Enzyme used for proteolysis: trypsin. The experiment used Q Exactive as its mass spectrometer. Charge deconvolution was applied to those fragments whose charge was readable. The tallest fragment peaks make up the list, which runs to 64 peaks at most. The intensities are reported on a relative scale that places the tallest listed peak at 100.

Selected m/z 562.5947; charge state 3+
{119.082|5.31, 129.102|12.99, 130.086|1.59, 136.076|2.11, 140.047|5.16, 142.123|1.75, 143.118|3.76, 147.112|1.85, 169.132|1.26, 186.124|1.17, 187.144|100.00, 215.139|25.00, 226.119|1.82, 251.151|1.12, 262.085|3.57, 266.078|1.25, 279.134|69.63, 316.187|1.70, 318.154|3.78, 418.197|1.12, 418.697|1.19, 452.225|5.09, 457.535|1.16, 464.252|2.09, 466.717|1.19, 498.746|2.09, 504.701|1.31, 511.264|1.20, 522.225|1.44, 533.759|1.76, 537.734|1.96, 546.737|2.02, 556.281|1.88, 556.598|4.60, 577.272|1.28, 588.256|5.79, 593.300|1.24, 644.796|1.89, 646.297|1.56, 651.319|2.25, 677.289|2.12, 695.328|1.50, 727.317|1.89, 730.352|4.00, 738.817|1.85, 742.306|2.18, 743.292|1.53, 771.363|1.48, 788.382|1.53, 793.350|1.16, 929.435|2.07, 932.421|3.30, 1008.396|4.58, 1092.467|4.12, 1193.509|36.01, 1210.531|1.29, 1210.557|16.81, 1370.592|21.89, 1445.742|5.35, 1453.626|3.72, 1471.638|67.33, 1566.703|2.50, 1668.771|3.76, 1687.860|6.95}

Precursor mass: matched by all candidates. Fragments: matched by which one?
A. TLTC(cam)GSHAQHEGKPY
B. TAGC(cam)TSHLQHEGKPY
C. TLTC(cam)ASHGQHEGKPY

A, which is TLTC(cam)GSHAQHEGKPY. In terms of matched b and y ions, the counts are 11 for A, 4 for B and 9 for C.

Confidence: 0.99
Matched peaks:
m/z 136.08: immonium Y
m/z 186.12: int(GK)
m/z 187.14: a2
m/z 215.14: b2
m/z 262.09: int(TC(cam))
m/z 279.13: y2
m/z 316.19: b3
m/z 452.23: int(HEGK)
m/z 457.54: y12³⁺
m/z 464.25: y4
m/z 533.76: y9²⁺
m/z 556.60: precursor-H2O³⁺
m/z 577.27: y10²⁺
m/z 593.30: y5
m/z 677.29: y12-NH3²⁺
m/z 695.33: b13-H2O²⁺
m/z 727.32: y13-H2O²⁺
m/z 730.35: y6
m/z 1210.56: y11
m/z 1370.59: y12
m/z 1453.63: y13-H2O
m/z 1471.64: y13
m/z 1566.70: y14-H2O